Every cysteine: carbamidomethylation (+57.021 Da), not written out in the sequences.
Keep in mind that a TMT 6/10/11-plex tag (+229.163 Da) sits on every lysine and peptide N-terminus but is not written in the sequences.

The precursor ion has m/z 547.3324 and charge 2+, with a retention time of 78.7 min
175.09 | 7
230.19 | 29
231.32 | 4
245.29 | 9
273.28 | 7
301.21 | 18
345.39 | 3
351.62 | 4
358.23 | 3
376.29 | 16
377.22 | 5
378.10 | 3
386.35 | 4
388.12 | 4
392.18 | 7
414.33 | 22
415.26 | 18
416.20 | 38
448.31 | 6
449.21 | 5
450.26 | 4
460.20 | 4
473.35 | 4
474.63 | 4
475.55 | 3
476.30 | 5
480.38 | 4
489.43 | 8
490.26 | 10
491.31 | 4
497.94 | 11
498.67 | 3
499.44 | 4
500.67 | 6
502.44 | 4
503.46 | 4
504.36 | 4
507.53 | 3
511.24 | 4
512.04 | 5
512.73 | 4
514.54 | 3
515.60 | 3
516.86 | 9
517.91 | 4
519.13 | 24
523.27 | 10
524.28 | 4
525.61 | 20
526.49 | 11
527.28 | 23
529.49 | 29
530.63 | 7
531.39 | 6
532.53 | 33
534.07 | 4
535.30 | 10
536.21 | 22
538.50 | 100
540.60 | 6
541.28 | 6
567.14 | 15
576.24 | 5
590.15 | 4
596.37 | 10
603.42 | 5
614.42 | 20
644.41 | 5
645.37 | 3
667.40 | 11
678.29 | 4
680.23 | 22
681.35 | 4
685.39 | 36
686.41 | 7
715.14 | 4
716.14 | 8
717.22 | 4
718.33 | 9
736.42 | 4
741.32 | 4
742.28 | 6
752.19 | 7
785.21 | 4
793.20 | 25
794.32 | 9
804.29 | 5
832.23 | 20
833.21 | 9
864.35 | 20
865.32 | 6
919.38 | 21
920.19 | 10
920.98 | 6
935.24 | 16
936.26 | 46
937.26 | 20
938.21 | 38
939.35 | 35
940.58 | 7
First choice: ALISAFSR, secure, 99%
PTMs: only the fixed ones
Chemical formula: C47[13C]4H85N12[15N]O13
Monoisotopic mass: 1092.6494 Da
Explained intensity: 34%
Bond coverage: 7 of 7
Observed mass: 1092.650 Da
Peak labels: y1 175.09, y5 567.14, y6 680.23, y7 793.20, b1 301.21, b2 414.33, b3 527.28, b4 614.42, b5 685.39, b6 832.23, b7 919.38, b4-H2O 596.37, b5-H2O 667.40, precursor-H2O^2 538.50, y6 iso1 681.35, b5 iso1 686.41, y7 iso1 794.32, b6 iso1 833.21, b7 iso1 920.19

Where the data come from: The biological source of the sample is Homo sapiens. Experimental condition: run type: fraction series; material: hiPSC-derived pancreatic endocrine cells and adult pancreatic islets (mixed in TMT pool); extract: basic pH reversed-phase peptide fraction. The digestion used trypsin. MS2 spectra: CID, acquired on Orbitrap Fusion. Fragments were measured at unit resolution, so match them within 0.5 m/z.